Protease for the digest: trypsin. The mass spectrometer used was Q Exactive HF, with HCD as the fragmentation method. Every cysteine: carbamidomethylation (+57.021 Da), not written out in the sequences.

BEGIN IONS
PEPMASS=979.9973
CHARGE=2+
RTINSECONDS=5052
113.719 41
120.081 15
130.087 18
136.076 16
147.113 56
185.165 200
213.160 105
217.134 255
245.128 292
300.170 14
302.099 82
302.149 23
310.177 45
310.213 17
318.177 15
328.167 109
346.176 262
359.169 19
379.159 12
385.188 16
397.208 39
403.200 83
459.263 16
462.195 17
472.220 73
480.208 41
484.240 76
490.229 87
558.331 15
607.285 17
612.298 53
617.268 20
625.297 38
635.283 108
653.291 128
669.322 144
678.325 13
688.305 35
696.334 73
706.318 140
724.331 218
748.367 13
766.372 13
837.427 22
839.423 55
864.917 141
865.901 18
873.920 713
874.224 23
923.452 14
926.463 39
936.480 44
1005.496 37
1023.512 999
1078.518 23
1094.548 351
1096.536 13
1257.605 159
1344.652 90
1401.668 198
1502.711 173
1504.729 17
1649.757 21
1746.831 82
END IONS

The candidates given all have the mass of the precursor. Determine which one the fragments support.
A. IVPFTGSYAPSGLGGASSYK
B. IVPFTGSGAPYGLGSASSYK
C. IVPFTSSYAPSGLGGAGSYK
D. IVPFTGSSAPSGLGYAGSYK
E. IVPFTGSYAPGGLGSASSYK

A, peptide IVPFTGSYAPSGLGGASSYK. Matching the b and y ions to the spectrum gives 21 for A, 15 for B, 12 for C, 14 for D and 19 for E.

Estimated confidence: 0.99
Peak annotations: 120.081 = imm. F, 130.087 = y1-NH3, 136.076 = imm. Y, 147.113 = y1, 185.165 = a2, 213.160 = b2, 217.134 = internal PF-CO, 245.128 = internal PF, 310.177 = y2, 310.213 = b3, 328.167 = internal PFT-H2O, 346.176 = internal PFT, 379.159 = internal GSYA, 397.208 = y3, 403.200 = internal PFTG, 484.240 = y4, 490.229 = internal PFTGS, 558.331 = b5, 612.298 = y6, 653.291 = internal PFTGSY, 669.322 = y7, 839.423 = y9, 864.917 = y18-H2O^2+, 873.920 = y18^2+, 923.452 = y19^2+, 926.463 = y10, 936.480 = b9, 1005.496 = y11-H2O, 1023.512 = y11, 1094.548 = y12, 1257.605 = y13, 1344.652 = y14, 1401.668 = y15, 1502.711 = y16, 1746.831 = y18